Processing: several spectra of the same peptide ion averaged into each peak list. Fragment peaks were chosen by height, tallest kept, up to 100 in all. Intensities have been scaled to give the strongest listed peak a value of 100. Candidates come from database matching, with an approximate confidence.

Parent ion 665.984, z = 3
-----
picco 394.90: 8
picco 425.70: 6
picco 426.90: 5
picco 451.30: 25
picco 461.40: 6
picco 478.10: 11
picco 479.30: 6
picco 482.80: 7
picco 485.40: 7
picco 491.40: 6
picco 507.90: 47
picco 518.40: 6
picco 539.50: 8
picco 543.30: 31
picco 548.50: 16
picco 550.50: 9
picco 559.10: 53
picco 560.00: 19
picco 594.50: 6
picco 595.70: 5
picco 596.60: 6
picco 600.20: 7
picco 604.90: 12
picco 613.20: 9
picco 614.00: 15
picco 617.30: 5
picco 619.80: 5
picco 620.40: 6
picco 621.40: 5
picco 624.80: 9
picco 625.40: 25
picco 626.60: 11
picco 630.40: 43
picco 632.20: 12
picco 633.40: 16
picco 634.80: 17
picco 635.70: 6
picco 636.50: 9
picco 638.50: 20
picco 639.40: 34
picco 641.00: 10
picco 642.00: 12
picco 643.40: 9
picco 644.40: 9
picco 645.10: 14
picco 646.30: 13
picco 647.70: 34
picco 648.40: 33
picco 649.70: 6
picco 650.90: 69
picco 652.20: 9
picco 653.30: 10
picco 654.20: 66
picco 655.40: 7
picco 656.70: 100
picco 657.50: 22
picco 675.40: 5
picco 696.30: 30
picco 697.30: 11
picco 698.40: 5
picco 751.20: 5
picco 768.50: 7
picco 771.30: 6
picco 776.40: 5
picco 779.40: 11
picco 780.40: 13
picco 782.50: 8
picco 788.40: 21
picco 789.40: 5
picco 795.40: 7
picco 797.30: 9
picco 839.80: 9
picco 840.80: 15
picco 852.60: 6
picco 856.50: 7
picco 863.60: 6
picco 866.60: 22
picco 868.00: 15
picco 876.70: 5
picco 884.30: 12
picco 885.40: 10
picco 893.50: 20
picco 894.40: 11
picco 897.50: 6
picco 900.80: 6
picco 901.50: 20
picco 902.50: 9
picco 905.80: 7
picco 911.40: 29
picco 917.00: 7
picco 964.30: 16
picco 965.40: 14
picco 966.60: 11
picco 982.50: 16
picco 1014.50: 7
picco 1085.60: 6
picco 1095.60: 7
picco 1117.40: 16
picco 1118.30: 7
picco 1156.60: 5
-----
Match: VM(ox)ENANILIANTAM(ox)DTDK (99%)
Intensity explained: 30%
Cleavages seen: 10 of 17
Taxon: Schizosaccharomyces pombe
Ions assigned:
478.10 → y4
507.90 → b9 2+
543.30 → b10 2+ or b5-H2O
548.50 → y10 2+
604.90 → y11 2+
625.40 → y5
626.60 → y5 iso1
642.00 → b12-H2O 2+
650.90 → b12 2+
675.40 → b6
696.30 → y6
697.30 → y6 iso1
779.40 → y7-H2O
788.40 → b7
789.40 → b7 iso1
797.30 → y7
868.00 → b16 2+
901.50 → b8
902.50 → b8 iso1
911.40 → y8
982.50 → y9
1014.50 → b9
1085.60 → b10
1095.60 → y10

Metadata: Sample: Schizosaccharomyces pombe. The spectra were recorded with CID fragmentation. Expect fragment mass errors of up to 0.5 m/z.